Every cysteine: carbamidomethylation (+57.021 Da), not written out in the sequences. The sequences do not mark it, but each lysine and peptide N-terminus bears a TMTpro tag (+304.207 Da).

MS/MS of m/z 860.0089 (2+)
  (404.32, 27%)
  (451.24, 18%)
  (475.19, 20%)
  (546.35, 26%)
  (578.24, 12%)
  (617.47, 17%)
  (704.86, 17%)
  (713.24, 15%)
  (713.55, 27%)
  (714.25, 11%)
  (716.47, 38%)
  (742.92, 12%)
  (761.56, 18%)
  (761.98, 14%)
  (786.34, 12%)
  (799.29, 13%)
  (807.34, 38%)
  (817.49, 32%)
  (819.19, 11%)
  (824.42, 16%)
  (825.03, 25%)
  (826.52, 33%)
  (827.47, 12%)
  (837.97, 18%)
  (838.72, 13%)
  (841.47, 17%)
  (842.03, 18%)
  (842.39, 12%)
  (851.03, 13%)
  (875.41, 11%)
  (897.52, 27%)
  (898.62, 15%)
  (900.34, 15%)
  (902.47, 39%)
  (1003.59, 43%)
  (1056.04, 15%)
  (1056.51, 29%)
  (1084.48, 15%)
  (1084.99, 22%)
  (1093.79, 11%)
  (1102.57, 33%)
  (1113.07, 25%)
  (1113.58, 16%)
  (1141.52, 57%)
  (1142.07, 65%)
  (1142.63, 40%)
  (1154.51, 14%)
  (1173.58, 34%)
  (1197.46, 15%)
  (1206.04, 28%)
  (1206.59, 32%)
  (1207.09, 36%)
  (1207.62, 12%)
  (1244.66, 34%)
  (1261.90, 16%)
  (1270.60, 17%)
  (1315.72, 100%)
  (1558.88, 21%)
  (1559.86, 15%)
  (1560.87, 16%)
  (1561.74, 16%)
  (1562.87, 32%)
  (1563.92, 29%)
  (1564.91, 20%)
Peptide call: VAAAVTPGELFALR
Match confidence: 0.90
Mods: only the fixed ones
Chemical formula: C73[13C]7H132N18[15N]2O21
Calculated mass: 1718.0051 Da
Matched intensity: 30%
Protein's organism: Streptomyces formicae
Residues the ladder does not order: P7-R14
Fragment ions: b1 = 404.32, b2 = 475.19, b3 = 546.35, b4 = 617.47, b5 = 716.47, b6 = 817.49, p-H2O++ = 851.03, y8 = 902.47, y9 = 1003.59, y10 = 1102.57, y11 = 1173.58, y12 = 1244.66, y13 = 1315.72

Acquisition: Sample species: Streptomyces formicae. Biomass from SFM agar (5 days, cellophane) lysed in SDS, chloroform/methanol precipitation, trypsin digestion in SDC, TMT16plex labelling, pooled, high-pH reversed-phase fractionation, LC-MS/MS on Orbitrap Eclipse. Recorded for this sample: material: whole-cell biomass; medium: SFM agar; time: 5 days growth. Proteolytic enzyme: trypsin. Setup: Orbitrap Eclipse, CID. Fragment tolerance: 0.5 m/z.